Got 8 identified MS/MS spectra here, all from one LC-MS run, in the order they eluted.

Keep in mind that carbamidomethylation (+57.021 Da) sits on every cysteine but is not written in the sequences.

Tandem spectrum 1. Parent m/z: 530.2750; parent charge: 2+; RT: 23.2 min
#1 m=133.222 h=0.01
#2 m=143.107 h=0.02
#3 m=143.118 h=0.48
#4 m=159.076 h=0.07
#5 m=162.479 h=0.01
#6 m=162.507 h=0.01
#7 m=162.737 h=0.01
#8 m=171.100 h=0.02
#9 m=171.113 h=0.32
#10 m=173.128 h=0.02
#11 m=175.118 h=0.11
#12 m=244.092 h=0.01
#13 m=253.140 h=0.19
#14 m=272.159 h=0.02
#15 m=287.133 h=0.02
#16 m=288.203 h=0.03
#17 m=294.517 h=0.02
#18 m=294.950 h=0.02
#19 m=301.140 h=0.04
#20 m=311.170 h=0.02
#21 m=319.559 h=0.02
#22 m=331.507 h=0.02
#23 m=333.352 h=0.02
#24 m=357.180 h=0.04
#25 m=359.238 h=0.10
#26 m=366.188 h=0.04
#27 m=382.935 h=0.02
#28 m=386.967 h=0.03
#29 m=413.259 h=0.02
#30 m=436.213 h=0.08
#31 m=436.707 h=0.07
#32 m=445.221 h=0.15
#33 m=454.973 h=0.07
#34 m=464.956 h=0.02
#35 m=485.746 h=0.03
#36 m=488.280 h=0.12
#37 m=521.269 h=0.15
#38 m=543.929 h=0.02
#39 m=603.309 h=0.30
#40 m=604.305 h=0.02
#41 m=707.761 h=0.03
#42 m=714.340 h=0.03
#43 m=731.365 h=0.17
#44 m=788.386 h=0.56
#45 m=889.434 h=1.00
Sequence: AVTGQDEAIR - confident
Error: -0.2 ppm; Backbone bonds with an ion: 8 of 9; Taxon: Homo sapiens
Explained peaks:
| m/z | ion |
|---|---|
| 175.118 | y_1 |
| 288.203 | y_2 |
| 359.238 | y_3 |
| 488.280 | y_4 |
| 603.309 | y_5 |
| 731.365 | y_6 |
| 366.188 | y_6^2 |
| 788.386 | y_7 |
| 889.434 | y_8 |
| 445.221 | y_8^2 |
| 171.113 | b_2 |
| 272.159 | b_3 |
| 714.340 | y_6-17 |
| 357.180 | y_6-18^2 |
| 436.213 | y_8-18^2 |
| 436.707 | y_8-17^2 |
| 485.746 | y_9-18^2 |
| 311.170 | b_4-18 |
| 143.118 | a_2 |
| 521.269 | prec-18^2 |
| 159.076 | int(TG) |
| 244.092 | int(QD) |
| 287.133 | int(TGQ) |

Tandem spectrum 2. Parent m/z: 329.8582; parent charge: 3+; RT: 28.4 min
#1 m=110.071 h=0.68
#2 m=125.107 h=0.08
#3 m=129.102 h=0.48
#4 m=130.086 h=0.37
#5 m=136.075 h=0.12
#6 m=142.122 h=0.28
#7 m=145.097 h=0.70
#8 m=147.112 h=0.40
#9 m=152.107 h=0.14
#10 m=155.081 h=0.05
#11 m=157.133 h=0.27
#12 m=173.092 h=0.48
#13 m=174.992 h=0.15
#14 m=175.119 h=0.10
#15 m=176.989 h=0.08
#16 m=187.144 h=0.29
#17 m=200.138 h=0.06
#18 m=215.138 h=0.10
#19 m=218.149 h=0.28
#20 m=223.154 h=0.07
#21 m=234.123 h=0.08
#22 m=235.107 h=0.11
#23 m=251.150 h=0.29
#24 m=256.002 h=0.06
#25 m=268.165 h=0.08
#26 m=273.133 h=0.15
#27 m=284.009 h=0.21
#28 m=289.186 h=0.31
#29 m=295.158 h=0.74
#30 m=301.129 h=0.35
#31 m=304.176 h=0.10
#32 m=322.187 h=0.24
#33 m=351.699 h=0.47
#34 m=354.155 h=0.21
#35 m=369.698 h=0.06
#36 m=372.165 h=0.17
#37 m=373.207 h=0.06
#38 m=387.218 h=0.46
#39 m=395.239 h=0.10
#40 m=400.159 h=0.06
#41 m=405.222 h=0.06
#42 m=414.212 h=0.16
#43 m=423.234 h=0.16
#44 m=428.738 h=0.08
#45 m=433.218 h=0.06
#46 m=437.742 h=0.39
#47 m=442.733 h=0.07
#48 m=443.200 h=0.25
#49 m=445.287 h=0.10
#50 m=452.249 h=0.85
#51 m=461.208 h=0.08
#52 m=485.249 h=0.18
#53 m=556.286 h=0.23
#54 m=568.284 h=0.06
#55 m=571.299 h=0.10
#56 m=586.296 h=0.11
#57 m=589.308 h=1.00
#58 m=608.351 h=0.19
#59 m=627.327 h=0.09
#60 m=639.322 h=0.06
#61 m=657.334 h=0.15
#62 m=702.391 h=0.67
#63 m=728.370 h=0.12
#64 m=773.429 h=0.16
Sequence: LTALHYAAK - confident
Error: -2.2 ppm; Backbone bonds with an ion: 8 of 8; Taxon: Homo sapiens
Explained peaks:
| m/z | ion |
|---|---|
| 147.112 | y_1 |
| 218.149 | y_2 |
| 289.186 | y_3 |
| 145.097 | y_3^2 |
| 452.249 | y_4 |
| 589.308 | y_5 |
| 295.158 | y_5^2 |
| 702.391 | y_6 |
| 351.699 | y_6^2 |
| 773.429 | y_7 |
| 387.218 | y_7^2 |
| 437.742 | y_8^2 |
| 215.138 | b_2 |
| 129.102 | y_1-18 |
| 130.086 | y_1-17 |
| 200.138 | y_2-18 |
| 428.738 | y_8-18^2 |
| 268.165 | b_3-18 |
| 187.144 | a_2 |
| 155.081 | int(TA-18) |
| 173.092 | int(TA) |
| 223.154 | int(LH-28) |
| 235.107 | int(YA) |
| 251.150 | int(LH) |
| 273.133 | int(HY-28) |
| 301.129 | int(HY) |
| 322.187 | int(ALH) |
| 372.165 | int(HYA) |
| 414.212 | int(LHY) |
| 423.234 | int(TALH) |
| 443.200 | int(HYAA) |
| 485.249 | int(ALHY) |
| 110.071 | imm H |
| 136.075 | imm Y |

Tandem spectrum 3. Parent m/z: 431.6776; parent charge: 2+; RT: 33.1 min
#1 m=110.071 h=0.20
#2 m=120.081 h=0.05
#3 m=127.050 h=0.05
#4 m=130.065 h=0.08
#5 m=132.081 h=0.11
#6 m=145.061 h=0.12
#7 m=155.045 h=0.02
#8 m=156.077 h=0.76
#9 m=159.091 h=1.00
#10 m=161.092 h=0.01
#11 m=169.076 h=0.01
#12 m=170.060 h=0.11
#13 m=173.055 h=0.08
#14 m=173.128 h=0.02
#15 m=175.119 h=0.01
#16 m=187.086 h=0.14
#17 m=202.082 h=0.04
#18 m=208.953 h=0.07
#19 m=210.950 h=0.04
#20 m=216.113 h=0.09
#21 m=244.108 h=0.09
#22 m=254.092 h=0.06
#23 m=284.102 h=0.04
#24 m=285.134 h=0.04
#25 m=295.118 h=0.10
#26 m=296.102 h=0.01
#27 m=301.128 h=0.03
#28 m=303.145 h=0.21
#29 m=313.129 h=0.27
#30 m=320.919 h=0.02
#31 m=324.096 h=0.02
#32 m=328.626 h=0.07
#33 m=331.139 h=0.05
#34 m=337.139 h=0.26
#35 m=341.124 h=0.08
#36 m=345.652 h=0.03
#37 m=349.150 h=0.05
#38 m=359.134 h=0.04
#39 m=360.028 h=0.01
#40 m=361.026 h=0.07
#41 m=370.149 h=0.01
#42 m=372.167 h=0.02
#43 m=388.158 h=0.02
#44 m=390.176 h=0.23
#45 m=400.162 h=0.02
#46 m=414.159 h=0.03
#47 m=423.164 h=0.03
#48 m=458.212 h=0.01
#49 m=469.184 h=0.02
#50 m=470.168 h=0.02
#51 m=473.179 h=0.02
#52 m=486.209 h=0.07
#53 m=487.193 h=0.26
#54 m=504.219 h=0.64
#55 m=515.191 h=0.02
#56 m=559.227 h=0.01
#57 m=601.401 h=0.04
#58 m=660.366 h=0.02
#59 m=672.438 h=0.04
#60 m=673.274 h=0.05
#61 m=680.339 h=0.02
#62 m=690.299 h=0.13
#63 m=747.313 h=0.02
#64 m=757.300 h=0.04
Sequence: DGWNSFH - confident
Error: +0.1 ppm; Backbone bonds with an ion: 6 of 6
Explained peaks:
| m/z | ion |
|---|---|
| 156.077 | y_1 |
| 303.145 | y_2 |
| 390.176 | y_3 |
| 504.219 | y_4 |
| 690.299 | y_5 |
| 345.652 | y_5^2 |
| 747.313 | y_6 |
| 173.055 | b_2 |
| 359.134 | b_3 |
| 473.179 | b_4 |
| 285.134 | y_2-18 |
| 372.167 | y_3-18 |
| 486.209 | y_4-18 |
| 487.193 | y_4-17 |
| 673.274 | y_5-17 |
| 337.139 | y_5-17^2 |
| 155.045 | b_2-18 |
| 341.124 | b_3-18 |
| 145.061 | a_2 |
| 331.139 | a_3 |
| 423.164 | prec-17^2 |
| 202.082 | int(NS) |
| 216.113 | int(GW-28) |
| 244.108 | int(GW) |
| 301.128 | int(WN) |
| 349.150 | int(NSF) |
| 370.149 | int(WNS-18) |
| 388.158 | int(WNS) |
| 110.071 | imm H |
| 120.081 | imm F |
| 159.091 | imm W |

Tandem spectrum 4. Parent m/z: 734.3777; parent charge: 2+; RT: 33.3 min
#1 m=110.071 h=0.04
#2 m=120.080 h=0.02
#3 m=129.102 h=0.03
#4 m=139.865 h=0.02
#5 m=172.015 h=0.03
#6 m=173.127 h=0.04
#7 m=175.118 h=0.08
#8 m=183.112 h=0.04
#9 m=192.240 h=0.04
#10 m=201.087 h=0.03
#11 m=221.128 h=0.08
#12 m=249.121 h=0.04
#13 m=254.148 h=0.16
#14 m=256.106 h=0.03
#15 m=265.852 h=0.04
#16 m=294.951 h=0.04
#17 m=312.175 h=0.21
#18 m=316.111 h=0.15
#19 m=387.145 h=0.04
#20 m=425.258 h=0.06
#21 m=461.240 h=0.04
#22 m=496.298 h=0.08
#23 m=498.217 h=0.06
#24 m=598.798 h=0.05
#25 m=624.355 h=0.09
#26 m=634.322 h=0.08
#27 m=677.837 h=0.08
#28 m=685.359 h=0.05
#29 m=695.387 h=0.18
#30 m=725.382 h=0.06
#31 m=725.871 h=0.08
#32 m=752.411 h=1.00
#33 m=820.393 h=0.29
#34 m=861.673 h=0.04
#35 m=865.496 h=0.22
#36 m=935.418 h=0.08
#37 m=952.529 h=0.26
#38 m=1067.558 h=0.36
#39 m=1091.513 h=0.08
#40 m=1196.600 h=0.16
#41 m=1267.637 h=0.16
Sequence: LSAEDSLGAQALHR - confident
Error: -4.7 ppm; Backbone bonds with an ion: 13 of 13; Taxon: Homo sapiens
Explained peaks:
| m/z | ion |
|---|---|
| 175.118 | y_1 |
| 312.175 | y_2 |
| 425.258 | y_3 |
| 496.298 | y_4 |
| 624.355 | y_5 |
| 695.387 | y_6 |
| 752.411 | y_7 |
| 865.496 | y_8 |
| 952.529 | y_9 |
| 1067.558 | y_10 |
| 1196.600 | y_11 |
| 598.798 | y_11^2 |
| 1267.637 | y_12 |
| 634.322 | y_12^2 |
| 677.837 | y_13^2 |
| 183.112 | b_2-18 |
| 254.148 | b_3-18 |
| 498.217 | b_5-18 |
| 173.127 | a_2 |
| 725.382 | prec-18^2 |
| 725.871 | prec-17^2 |
| 201.087 | int(AE) |
| 316.111 | int(AED) |
| 110.071 | imm H |

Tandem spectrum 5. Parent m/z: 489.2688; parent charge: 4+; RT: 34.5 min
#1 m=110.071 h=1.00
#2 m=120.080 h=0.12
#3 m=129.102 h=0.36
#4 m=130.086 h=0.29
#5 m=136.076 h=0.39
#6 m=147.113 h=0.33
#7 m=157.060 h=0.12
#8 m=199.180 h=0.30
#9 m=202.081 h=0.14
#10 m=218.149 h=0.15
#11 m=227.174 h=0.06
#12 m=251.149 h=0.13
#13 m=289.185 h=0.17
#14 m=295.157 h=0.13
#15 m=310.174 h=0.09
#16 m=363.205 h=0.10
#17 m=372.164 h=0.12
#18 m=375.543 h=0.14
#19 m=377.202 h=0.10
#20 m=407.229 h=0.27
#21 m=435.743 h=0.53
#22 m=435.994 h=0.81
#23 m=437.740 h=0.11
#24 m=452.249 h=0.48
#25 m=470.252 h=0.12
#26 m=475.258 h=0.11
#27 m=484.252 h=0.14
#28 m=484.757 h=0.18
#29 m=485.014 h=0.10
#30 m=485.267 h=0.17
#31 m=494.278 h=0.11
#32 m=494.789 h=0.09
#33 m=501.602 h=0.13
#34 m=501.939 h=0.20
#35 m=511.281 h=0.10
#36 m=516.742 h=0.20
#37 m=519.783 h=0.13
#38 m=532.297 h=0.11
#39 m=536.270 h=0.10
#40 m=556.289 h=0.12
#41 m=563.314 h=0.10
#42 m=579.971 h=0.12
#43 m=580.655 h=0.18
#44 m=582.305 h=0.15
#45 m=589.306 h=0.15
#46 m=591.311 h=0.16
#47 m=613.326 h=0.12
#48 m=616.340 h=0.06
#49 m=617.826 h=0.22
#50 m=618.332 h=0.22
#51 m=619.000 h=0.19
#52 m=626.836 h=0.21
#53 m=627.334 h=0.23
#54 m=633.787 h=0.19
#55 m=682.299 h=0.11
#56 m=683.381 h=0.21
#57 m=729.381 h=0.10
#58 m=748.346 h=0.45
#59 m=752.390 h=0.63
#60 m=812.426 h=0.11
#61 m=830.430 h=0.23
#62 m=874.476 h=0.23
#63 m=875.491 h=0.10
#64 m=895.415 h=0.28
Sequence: VDVRATSTHLTALHYAAK - confident
Error: +1.5 ppm; Backbone bonds with an ion: 13 of 17; Taxon: Homo sapiens
Explained peaks:
| m/z | ion |
|---|---|
| 147.113 | y_1 |
| 218.149 | y_2 |
| 289.185 | y_3 |
| 452.249 | y_4 |
| 589.306 | y_5 |
| 295.157 | y_5^2 |
| 874.476 | y_8 |
| 437.740 | y_8^2 |
| 494.278 | y_9^2 |
| 375.543 | y_10^3 |
| 613.326 | y_11^2 |
| 580.655 | y_16^3 |
| 435.743 | y_16^4 |
| 619.000 | y_17^3 |
| 729.381 | b_7 |
| 830.430 | b_8 |
| 484.252 | b_9^2 |
| 591.311 | b_11^2 |
| 626.836 | b_12^2 |
| 683.381 | b_13^2 |
| 501.602 | b_14^3 |
| 129.102 | y_1-18 |
| 130.086 | y_1-17 |
| 485.267 | y_9-18^2 |
| 812.426 | b_8-18 |
| 582.305 | b_11-18^2 |
| 617.826 | b_12-18^2 |
| 618.332 | b_12-17^2 |
| 484.757 | prec-18^4 |
| 485.014 | prec-17^4 |
| 251.149 | int(HL) |
| 372.164 | int(HYA) |
| 110.071 | imm H |
| 136.076 | imm Y |
| 435.994 | y_16^4 iso1 |
| 501.939 | b_14^3 iso1 |
| 627.334 | b_12^2 iso1 |

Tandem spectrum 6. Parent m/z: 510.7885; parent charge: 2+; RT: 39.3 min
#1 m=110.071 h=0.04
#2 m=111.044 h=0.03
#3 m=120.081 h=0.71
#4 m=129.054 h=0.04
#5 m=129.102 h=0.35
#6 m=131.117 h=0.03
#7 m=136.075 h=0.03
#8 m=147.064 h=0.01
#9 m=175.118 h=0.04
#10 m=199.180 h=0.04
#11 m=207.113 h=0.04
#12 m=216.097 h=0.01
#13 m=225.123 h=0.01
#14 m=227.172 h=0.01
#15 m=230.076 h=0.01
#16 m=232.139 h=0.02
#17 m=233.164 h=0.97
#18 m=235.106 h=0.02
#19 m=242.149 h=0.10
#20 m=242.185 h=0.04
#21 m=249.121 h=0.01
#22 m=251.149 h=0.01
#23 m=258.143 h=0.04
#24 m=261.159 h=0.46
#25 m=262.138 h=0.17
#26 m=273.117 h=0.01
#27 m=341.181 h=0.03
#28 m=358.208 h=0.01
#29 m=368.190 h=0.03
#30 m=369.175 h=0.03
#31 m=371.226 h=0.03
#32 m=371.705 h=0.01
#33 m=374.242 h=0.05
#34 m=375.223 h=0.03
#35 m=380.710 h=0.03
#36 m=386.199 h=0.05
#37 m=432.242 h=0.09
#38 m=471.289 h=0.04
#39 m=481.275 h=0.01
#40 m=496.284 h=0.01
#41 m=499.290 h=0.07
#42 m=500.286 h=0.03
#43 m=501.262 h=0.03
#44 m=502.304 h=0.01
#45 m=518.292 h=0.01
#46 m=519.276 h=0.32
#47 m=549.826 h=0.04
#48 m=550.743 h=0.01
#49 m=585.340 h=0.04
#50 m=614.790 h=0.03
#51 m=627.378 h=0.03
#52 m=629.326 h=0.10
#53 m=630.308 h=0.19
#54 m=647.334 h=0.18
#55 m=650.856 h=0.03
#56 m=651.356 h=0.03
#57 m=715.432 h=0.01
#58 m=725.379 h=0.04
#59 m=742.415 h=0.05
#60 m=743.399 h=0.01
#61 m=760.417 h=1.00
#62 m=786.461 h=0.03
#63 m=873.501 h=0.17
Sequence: FLLQSGLKD - confident
Error: -2.6 ppm; Backbone bonds with an ion: 7 of 8; Taxon: Homo sapiens
Explained peaks:
| m/z | ion |
|---|---|
| 262.138 | y_2 |
| 375.223 | y_3 |
| 432.242 | y_4 |
| 519.276 | y_5 |
| 647.334 | y_6 |
| 760.417 | y_7 |
| 380.710 | y_7^2 |
| 873.501 | y_8 |
| 261.159 | b_2 |
| 374.242 | b_3 |
| 502.304 | b_4 |
| 501.262 | y_5-18 |
| 630.308 | y_6-17 |
| 743.399 | y_7-17 |
| 371.705 | y_7-18^2 |
| 629.326 | b_6-17 |
| 742.415 | b_7-17 |
| 233.164 | a_2 |
| 199.180 | int(LL-28) |
| 216.097 | int(QS) |
| 227.172 | int(LL) |
| 242.149 | int(LQ) |
| 242.185 | int(LK) |
| 258.143 | int(SGL) |
| 273.117 | int(QSG) |
| 386.199 | int(LQSG) |
| 120.081 | imm F |

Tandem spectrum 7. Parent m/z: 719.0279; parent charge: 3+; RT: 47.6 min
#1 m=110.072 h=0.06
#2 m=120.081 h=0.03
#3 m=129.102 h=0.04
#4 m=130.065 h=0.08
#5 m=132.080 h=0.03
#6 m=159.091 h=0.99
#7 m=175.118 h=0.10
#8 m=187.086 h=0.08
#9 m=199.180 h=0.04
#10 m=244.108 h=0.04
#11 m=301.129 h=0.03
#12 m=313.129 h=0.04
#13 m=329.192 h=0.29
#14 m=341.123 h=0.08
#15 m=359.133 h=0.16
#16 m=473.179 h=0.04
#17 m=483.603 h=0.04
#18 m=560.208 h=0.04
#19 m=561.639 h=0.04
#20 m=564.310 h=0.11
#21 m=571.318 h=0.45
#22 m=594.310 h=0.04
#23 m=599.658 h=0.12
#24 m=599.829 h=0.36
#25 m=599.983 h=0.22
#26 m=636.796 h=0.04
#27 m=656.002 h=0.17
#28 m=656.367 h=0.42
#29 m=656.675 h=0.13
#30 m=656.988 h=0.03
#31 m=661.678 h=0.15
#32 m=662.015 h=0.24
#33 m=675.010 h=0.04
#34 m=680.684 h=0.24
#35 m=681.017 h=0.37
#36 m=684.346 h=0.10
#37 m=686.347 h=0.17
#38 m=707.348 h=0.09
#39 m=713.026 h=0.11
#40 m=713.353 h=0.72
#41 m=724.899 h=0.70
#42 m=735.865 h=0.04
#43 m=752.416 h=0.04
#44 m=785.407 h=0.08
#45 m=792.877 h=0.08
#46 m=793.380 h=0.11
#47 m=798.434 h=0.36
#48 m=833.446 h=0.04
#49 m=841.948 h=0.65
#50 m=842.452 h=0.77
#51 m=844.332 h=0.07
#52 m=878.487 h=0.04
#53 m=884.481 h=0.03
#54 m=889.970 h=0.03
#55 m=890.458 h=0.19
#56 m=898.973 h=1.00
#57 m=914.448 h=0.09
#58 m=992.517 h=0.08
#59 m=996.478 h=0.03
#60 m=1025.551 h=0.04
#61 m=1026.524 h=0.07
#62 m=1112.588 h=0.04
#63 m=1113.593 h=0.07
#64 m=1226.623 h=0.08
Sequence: DGWNSFHIASREGDPLILQ - fairly confident
Error: +5.8 ppm; Backbone bonds with an ion: 10 of 18; Taxon: Homo sapiens
Explained peaks:
| m/z | ion |
|---|---|
| 884.481 | y_8 |
| 564.310 | y_10^2 |
| 599.829 | y_11^2 |
| 656.367 | y_12^2 |
| 724.899 | y_13^2 |
| 798.434 | y_14^2 |
| 841.948 | y_15^2 |
| 898.973 | y_16^2 |
| 661.678 | y_17^3 |
| 680.684 | y_18^3 |
| 359.133 | b_3 |
| 473.179 | b_4 |
| 560.208 | b_5 |
| 844.332 | b_7 |
| 833.446 | y_15-17^2 |
| 889.970 | y_16-18^2 |
| 890.458 | y_16-17^2 |
| 341.123 | b_3-18 |
| 996.478 | b_18-17^2 |
| 713.026 | prec-18^3 |
| 713.353 | prec-17^3 |
| 244.108 | int(GW) |
| 301.129 | int(WN) |
| 110.072 | imm H |
| 120.081 | imm F |
| 159.091 | imm W |
| 662.015 | y_17^3 iso1 |
| 681.017 | y_18^3 iso1 |
| 842.452 | y_15^2 iso1 |

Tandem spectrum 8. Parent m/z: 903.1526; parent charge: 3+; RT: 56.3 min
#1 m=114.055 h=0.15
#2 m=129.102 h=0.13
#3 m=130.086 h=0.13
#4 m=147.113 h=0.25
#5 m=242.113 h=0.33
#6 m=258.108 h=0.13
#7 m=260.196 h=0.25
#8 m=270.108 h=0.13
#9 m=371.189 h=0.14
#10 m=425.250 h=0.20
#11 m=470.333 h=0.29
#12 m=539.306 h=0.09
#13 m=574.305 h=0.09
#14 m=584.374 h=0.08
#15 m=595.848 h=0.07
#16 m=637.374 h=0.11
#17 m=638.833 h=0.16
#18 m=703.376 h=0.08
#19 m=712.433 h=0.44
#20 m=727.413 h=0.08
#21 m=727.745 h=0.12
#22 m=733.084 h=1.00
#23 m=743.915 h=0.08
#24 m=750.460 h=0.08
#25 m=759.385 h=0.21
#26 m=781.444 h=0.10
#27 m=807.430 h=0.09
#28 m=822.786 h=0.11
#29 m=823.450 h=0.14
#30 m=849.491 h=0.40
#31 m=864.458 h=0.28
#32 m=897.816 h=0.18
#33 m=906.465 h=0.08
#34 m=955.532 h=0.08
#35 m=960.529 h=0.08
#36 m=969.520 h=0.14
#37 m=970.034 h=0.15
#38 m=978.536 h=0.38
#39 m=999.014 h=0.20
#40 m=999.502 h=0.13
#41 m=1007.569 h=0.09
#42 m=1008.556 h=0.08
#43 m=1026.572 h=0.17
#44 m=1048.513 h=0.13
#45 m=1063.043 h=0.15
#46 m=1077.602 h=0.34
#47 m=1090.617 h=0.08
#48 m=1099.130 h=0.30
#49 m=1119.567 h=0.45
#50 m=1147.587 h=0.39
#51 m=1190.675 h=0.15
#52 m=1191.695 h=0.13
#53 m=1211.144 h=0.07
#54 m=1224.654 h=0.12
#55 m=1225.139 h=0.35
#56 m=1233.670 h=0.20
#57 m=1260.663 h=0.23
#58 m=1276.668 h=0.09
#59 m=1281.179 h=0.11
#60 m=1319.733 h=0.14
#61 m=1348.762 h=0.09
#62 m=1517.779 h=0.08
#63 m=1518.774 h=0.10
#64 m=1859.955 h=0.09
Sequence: M[Oxidation]ACTRKNLGVIQELVEHGANPLLK - confident
Error: +1.9 ppm; Backbone bonds with an ion: 13 of 23; Taxon: Homo sapiens
Explained peaks:
| m/z | ion |
|---|---|
| 147.113 | y_1 |
| 260.196 | y_2 |
| 470.333 | y_4 |
| 584.374 | y_5 |
| 712.433 | y_7 |
| 849.491 | y_8 |
| 425.250 | y_8^2 |
| 978.536 | y_9 |
| 1077.602 | y_10 |
| 539.306 | y_10^2 |
| 1190.675 | y_11 |
| 595.848 | y_11^2 |
| 1319.733 | y_12 |
| 1048.513 | b_9 |
| 1147.587 | b_10 |
| 1260.663 | b_11 |
| 1517.779 | b_13 |
| 759.385 | b_13^2 |
| 1119.567 | b_20^2 |
| 1281.179 | b_23^2 |
| 129.102 | y_1-18 |
| 130.086 | y_1-17 |
| 960.529 | y_9-18 |
| 258.108 | int(QE) |
| 1518.774 | b_13 iso1 |

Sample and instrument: Sample species: Homo sapiens. Fragmented using HCD.